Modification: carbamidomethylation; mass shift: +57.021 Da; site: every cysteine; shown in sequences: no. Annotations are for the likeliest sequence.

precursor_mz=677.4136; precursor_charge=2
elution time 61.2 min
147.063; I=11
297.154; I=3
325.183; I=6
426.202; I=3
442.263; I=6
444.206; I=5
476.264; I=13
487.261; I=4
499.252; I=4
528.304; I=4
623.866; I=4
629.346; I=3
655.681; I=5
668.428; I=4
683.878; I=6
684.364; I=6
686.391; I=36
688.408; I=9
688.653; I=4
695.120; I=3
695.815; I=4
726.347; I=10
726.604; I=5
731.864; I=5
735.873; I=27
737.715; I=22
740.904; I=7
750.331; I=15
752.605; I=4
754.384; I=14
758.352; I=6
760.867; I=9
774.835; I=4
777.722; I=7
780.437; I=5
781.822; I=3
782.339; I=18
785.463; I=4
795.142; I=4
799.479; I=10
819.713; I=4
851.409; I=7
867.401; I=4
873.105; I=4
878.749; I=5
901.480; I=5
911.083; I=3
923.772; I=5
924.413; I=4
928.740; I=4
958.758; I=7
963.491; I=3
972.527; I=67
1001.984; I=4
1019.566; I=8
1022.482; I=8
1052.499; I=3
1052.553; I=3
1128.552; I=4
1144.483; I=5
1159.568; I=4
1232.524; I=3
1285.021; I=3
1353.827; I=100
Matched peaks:
1353.827 precursor+
686.391 y6+
799.479 y7+
325.183 b3-H2O+
442.263 b4+
668.428 b6+
Putative IDs:
1. LTQVILGLNNIR: 90%
Formula: C60H108N18O17; Error: -1.0 ppm; Share of listed intensity explained: 27%; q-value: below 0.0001; Source protein: Aspartate--tRNA(Asp) ligase (aspS, A0A1N5TJ42); Location: 402-413; Taxon: Cuniculiplasma divulgatum; Precursor neutral mass: 1352.813 Da; Stretches of unproven order: L1-V4, G7-R12

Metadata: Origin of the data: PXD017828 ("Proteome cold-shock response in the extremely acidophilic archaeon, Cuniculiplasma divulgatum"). Sample organism: Cuniculiplasma divulgatum. Recorded for this sample: strain: S5 (JCM 30642T); material: cells; medium: modified DSMZ medium 88. Enzymatic digestion was performed using trypsin.